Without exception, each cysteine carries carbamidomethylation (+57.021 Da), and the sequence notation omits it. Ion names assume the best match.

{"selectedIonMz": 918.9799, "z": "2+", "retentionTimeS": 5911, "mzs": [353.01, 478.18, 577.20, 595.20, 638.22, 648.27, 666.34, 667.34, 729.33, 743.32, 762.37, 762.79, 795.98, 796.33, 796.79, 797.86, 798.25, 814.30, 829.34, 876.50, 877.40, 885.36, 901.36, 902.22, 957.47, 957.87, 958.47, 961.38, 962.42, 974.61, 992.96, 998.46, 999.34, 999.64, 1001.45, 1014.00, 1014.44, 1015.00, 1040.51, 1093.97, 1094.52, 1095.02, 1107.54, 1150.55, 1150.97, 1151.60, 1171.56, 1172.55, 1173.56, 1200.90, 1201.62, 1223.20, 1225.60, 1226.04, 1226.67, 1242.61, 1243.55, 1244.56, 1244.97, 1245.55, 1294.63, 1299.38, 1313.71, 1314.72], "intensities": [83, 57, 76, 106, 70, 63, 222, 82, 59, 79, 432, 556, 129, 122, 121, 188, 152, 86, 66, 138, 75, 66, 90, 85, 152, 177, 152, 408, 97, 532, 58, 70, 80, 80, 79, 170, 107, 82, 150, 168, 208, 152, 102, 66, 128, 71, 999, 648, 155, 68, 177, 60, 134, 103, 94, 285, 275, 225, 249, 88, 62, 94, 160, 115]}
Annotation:
961.38	y7+
1171.56	y9+
1242.61	y10+
1313.71	y11+
762.79	y13++
797.86	y14++
595.20	b6+
666.34	b7+
876.50	b9+
1225.60	y10-NH3+
667.34	b7+ iso1
877.40	b9+ iso1
962.42	y7+ iso1
1172.55	y9+ iso1
1243.55	y10+ iso1
1314.72	y11+ iso1
Top hit: EIAPIAAPIPYDYFTR
Estimated probability: 0.90
Modifications: none; Elemental formula: C88H129N19O24; Error: -0.3 ppm; Cleavages seen: 6 of 15; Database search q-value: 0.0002; Order not shown by the fragments: E1-I2, P4-I5, P8-I9, P10-R16

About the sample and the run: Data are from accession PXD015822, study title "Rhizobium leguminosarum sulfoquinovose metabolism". Sample: Rhizobium cf. leguminosarum. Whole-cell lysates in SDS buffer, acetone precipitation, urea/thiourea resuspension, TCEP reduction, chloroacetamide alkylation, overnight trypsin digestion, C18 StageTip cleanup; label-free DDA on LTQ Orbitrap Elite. Proteolysis was carried out with trypsin. Which instrument and fragmentation? LTQ Orbitrap Elite and CID. Fragment masses are of low resolution, good to about 0.5 m/z.